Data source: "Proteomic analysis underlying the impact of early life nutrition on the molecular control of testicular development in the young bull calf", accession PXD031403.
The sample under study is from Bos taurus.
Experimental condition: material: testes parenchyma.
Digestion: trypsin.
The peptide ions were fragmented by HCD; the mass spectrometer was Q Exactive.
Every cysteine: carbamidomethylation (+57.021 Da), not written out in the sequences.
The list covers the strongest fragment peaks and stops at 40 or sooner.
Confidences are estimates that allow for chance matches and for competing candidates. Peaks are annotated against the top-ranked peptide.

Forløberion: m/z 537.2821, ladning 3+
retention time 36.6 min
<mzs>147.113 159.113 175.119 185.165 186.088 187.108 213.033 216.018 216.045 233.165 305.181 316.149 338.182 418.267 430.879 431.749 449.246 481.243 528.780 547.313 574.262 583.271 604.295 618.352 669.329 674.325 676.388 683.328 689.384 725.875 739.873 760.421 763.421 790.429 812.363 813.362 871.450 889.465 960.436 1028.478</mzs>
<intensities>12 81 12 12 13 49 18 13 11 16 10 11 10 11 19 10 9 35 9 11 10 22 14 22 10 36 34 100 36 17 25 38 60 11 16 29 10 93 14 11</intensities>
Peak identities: b(3) (338.182), b(11)(2+) (604.295), b(13)-H2O(2+) (674.325), b(13)(2+) (683.328), b(14)(2+) (739.873)
Call: LSHSGSQRPEQTGLL
Reliability: 75%
Measured neutral mass: 1608.824 Da